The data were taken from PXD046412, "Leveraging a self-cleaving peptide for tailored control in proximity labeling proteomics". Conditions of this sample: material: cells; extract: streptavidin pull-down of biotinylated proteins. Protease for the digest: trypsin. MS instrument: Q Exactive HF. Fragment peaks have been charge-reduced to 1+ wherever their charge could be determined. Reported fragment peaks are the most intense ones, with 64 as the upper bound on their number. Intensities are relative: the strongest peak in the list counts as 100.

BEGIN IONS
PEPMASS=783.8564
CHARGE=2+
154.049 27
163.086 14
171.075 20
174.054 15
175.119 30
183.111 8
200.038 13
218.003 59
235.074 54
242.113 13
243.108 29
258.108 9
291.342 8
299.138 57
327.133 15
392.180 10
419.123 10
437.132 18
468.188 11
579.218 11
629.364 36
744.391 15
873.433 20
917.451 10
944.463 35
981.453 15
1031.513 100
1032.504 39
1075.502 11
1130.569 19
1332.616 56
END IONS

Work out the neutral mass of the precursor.
1565.698 Da = 2 × (m/z − 1.00728).

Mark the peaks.
y1 175.119 | y5 629.364 | y6 744.391 | y7 873.433 | y8 944.463 | y9 1031.513 | y10 1130.569 | y12 1332.616 | b2 235.074 | b4 437.132 | b2-CH4SO 171.075 | b3-CH4SO 258.108 | b4-H2O 419.123 | int QN 243.108

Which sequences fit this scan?
SM[Oxidation]SDVSAEDVQNLR
Est. probability: 99%
Competing matches: none

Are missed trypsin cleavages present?
Missed sites: 0.

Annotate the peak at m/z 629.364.
The signal at m/z 629.364 is annotated y5: the last 5 residues (VQNLR), charge 1+.

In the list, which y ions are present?
y1, y5, y6, y7, y8, y9, y10 and y12.

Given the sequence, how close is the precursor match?
Since the calculated m/z is 783.8569, the error works out to -0.6 ppm.